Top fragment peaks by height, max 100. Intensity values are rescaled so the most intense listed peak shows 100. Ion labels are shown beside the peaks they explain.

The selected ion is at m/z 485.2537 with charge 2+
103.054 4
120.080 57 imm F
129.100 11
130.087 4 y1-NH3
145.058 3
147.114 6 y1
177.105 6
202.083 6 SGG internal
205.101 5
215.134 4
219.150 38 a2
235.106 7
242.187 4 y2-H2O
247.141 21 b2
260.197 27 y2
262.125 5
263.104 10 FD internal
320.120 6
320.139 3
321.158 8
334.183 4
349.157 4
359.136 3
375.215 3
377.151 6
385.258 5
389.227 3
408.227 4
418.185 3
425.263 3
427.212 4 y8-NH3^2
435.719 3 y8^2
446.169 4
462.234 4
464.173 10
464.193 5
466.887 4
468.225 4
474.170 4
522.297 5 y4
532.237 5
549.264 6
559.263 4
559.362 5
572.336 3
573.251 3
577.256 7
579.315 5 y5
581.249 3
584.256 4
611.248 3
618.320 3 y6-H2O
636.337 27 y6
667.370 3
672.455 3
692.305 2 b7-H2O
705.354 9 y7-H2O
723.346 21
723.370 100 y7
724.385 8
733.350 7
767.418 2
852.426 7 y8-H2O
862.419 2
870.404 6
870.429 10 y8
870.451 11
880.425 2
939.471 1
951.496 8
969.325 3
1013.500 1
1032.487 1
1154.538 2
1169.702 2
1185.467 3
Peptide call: VFSGGFDLK (confidence 99%)
Mods: none | Precursor error: -4.0 ppm | Explained intensity: 57% | Bond coverage: 7 of 8 | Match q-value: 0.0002 | Stretches of unproven order: F6-D7

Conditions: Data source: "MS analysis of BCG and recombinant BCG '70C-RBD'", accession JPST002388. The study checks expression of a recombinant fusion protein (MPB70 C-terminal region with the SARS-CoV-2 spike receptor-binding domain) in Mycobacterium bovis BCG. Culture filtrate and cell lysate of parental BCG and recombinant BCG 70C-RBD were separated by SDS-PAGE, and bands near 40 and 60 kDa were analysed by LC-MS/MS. The sample: organism: Mycobacterium bovis BCG; medium: Sauton medium; extract: SDS-PAGE gel band, in-gel trypsin digest. Protease: trypsin. Acquisition was done on TripleTOF 5600.